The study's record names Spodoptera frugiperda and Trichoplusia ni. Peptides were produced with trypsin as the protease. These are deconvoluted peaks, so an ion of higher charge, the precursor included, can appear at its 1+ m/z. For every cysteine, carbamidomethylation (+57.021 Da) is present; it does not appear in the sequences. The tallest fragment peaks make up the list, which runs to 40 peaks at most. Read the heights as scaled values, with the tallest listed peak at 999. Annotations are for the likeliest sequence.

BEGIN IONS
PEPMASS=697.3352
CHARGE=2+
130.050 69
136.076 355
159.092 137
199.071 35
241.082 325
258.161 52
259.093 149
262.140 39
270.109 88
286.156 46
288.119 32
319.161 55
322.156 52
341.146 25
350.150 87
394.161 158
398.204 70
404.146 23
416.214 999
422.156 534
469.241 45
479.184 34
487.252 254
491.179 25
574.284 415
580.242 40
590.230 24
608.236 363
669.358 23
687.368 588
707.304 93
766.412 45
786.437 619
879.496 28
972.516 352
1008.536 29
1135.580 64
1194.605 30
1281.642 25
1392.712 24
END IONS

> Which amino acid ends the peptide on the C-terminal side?
Lysine, symbol K.

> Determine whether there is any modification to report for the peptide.
Yes, the peptide has acetylation on the N-terminus.

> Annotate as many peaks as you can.
y2 = 262.140, y3 = 319.161, y4 = 416.214, y5 = 487.252, y6 = 574.284, y7 = 687.368, y8 = 786.437, y9 = 972.516, y10 = 1135.580, b1 = 130.050, b2 = 259.093, b3 = 422.156, b4 = 608.236, b5 = 707.304, y4-H2O = 398.204, y5-H2O = 469.241, y7-H2O = 669.358, b2-H2O = 241.082, b3-H2O = 404.146, b4-H2O = 590.230, a3 = 394.161, a4 = 580.242, int. WV-CO = 258.161, int. PGD = 270.109, int. WV = 286.156, int. YW-CO = 322.156, int. APGD = 341.146, int. YW = 350.150, immonium Y = 136.076, immonium W = 159.092

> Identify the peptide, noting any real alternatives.
(ac)-SEYWVISAPGDK (prob. 99%)

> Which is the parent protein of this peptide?
V-type proton ATPase subunit C (SFRICE_016799, A0A2H1WJA5, Spodoptera frugiperda), residues 13 to 24; number of other genes with the same peptide: 2.

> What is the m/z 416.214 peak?
Peak at m/z 416.214, assigned y4: the last 4 residues (PGDK), charge 1+.

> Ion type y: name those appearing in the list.
y2, y3, y4, y5, y6, y7, y8, y9 and y10.

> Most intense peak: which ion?
Peak at m/z 416.214, assigned y4: the last 4 residues (PGDK), charge 1+.